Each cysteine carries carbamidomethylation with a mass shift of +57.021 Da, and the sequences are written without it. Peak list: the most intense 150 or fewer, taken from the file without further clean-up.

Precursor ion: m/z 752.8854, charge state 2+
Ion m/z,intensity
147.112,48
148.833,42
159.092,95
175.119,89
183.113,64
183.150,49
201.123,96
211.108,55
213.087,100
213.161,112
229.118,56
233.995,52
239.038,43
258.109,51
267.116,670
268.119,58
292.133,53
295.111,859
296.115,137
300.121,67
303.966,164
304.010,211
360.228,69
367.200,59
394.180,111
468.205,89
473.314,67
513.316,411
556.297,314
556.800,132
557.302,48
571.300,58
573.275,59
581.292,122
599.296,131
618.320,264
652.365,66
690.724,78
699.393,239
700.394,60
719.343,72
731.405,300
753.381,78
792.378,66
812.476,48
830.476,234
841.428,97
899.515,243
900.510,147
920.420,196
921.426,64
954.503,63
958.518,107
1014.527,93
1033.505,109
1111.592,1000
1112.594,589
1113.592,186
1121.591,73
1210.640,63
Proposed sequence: MYVPDSLWPQIR [99%]
PTMs: none
Elemental formula: C70H105N17O18S
Calculated monoisotopic mass: 1503.7544 Da
Precursor mass error: +1.2 ppm
Share of listed intensity explained: 62%
Cleavages seen: 8 of 11
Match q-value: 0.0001
Protein's organism: Danio rerio
Precursor neutral mass: 1503.756 Da
Residues the ladder does not order: M1-Y2, P9-I11
Fragment annotation:
- imm W, 159.092
- y1, 175.119
- SL-H2O internal, 183.113
- SL internal, 201.123
- PD internal, 213.087
- a2, 267.116
- a2 M+1, 268.119
- b2, 295.111
- b2 M+1, 296.115
- PDS internal, 300.121
- b3, 394.180
- y4, 513.316
- y9^2, 556.297
- y9^2 M+1, 556.800
- y9^2 M+2, 557.302
- y5, 699.393
- y5 M+1, 700.394
- y6, 812.476
- y7, 899.515
- y8, 1014.527
- y9, 1111.592
- y9 M+1, 1112.594
- y9 M+2, 1113.592
- y10, 1210.640
Likely also present: VLFLLGADAGCITR/2 at m/z 753.41, with b2 213.161, b3 360.228, b4 473.314, y9 920.420, y10 1033.505

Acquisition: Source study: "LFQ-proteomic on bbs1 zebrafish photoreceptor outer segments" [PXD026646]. Source species: Danio rerio. Sample conditions: material: photoreceptor outer segments (retina); genotype: bbs1 knockout; time: adult, 5 months; extract: sucrose gradient enriched outer segments. Peptides were produced with trypsin as the protease. Run on Q Exactive HF, fragmented with HCD.